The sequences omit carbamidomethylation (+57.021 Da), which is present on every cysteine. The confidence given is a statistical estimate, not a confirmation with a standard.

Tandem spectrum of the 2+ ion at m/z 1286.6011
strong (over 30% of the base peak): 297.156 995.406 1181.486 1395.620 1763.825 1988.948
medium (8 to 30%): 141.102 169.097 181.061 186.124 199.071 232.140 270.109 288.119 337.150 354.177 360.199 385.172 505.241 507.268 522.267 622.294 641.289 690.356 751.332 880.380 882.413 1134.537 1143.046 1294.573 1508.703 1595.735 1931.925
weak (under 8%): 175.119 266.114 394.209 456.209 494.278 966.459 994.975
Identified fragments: internal PAQ = 297.156 | y15 = 1763.825 | y9 = 1181.486 | y11 = 1395.620 | y8 = 995.406 | y18 = 1988.948 | internal PAQGPA = 522.267 | y21²⁺ = 1143.046 | internal PAQG = 354.177 | y4 = 507.268 | y2 = 232.140 | y7 = 880.380 | b3 = 288.119 | y17 = 1931.925 | y13 = 1595.735 | y10 = 1294.573 | b7 = 641.289 | internal AP = 169.097 | b3-H2O = 270.109 | y5 = 622.294 | y3 = 360.199 | y15²⁺ = 882.413 | b4 = 385.172 | y12 = 1508.703 | y6 = 751.332 | internal AP-CO = 141.102 | b2-H2O = 199.071 | y21-NH3²⁺ = 1134.537 | b5 = 456.209 | y18²⁺ = 994.975 | y1 = 175.119 | y17²⁺ = 966.459
Best hit: (+42.01)-SSAPAQGPAPASLTLWDEEDFQGR
Certainty: 0.99
Modifications: acetylation on the N-terminus | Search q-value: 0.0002 | Protein match: Beta-crystallin A2 (CRYBA2, P26444) | Observed mass: 2571.188 Da

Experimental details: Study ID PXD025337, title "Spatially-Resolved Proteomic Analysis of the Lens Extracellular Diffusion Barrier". This sample is of Bos taurus origin. Recorded for this sample: material: lens cortex (laser capture microdissected). Proteins were digested with trypsin. Which instrument and fragmentation? Q Exactive Plus and HCD.